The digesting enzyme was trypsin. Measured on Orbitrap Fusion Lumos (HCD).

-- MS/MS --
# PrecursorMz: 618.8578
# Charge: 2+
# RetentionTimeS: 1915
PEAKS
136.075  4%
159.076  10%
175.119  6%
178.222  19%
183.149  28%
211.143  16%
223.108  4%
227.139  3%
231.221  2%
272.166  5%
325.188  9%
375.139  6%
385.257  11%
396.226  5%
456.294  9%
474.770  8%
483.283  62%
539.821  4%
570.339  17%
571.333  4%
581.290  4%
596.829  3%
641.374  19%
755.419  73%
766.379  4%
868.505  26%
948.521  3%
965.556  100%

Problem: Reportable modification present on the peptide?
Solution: Negative.

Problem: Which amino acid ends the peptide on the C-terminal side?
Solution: R, arginine.

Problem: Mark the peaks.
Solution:
175.119,y1
385.257,y3
456.294,y4
570.339,y5
641.374,y6
755.419,y7
868.505,y8
965.556,y9
483.283,y9(2+)
539.821,y10(2+)
159.076,b2
948.521,y9-17
474.770,y9-17(2+)
183.149,internal-LP-28
211.143,internal-LP
325.188,internal-PLN
396.226,internal-PLNA

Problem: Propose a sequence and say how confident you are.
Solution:
- TGLPLNANAPIR (99%)

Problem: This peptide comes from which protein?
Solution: Uncharacterized protein (I4F81_006313, A0ACC3C0T7, Pyropia yezoensis), residues 263 to 274.

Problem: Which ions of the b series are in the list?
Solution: b2.

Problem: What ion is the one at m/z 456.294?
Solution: The signal at m/z 456.294 is annotated y4: the last 4 residues (APIR), charge 1+.